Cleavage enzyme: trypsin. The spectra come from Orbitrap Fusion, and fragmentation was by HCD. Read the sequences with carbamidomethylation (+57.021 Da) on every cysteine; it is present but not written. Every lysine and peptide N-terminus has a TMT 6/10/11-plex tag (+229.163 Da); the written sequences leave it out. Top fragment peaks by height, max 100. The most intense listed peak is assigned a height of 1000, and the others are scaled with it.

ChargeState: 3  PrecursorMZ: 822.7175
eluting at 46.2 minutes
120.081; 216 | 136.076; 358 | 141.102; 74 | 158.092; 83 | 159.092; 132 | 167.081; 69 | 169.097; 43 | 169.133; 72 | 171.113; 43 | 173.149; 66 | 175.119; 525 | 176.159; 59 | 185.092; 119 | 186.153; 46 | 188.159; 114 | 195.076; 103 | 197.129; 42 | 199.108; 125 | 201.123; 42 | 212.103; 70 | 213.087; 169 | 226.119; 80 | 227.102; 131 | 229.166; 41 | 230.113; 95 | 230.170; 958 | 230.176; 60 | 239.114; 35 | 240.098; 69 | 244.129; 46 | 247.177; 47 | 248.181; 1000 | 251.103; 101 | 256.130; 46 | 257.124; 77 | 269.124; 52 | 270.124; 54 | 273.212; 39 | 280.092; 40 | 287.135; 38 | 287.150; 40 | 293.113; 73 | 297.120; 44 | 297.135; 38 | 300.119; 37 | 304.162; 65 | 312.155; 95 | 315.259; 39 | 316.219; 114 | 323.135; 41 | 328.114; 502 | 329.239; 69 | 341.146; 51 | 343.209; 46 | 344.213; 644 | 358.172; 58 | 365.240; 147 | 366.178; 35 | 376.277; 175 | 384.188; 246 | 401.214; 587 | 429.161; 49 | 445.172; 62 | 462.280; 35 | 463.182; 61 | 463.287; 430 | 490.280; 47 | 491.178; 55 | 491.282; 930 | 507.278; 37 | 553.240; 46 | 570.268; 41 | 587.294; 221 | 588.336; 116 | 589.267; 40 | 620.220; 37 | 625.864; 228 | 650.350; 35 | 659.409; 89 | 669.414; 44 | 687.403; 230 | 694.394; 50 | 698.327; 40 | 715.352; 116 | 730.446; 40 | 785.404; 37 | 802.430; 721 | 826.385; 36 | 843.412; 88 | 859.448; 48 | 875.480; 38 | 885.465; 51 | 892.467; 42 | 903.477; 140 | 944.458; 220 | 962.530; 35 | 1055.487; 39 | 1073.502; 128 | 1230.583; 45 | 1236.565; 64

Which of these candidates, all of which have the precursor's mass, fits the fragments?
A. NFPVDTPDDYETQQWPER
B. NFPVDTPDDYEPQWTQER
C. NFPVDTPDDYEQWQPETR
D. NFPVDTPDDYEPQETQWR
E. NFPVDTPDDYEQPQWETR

NFPVDTPDDYETQQWPER, option A.

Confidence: firm
Marked peaks:
imm(F): 120.081
imm(Y): 136.076
y1-NH3: 158.092
imm(W): 159.092
internal PV-CO: 169.133
internal TP-CO: 171.113
y1: 175.119
internal PD-CO: 185.092
internal PV: 197.129
internal TP: 199.108
internal TQ-H2O: 212.103
internal PD: 213.087
internal PE: 227.102
internal TQ: 230.113
tag ion: 230.170
internal QQ: 257.124
y2-NH3: 287.135
internal YE: 293.113
y2: 304.162
internal PVD: 312.155
a1: 316.219
internal PDD: 328.114
b1: 344.213
internal TQQ: 358.172
y3-NH3: 384.188
y3: 401.214
internal DTPD: 429.161
a2: 463.287
internal PDDY: 491.178
b2: 491.282
y4-NH3: 570.268
y4: 587.294
b3: 588.336
internal PDDYE: 620.220
a4: 659.409
b4: 687.403
y5-NH3: 698.327
y5: 715.352
b5-NH3: 785.404
b5: 802.430
y6-NH3: 826.385
y6: 843.412
a6: 875.480
b6-H2O: 885.465
b6: 903.477
y7: 944.458
y8-H2O: 1055.487
y8: 1073.502
b9: 1230.583
y9: 1236.565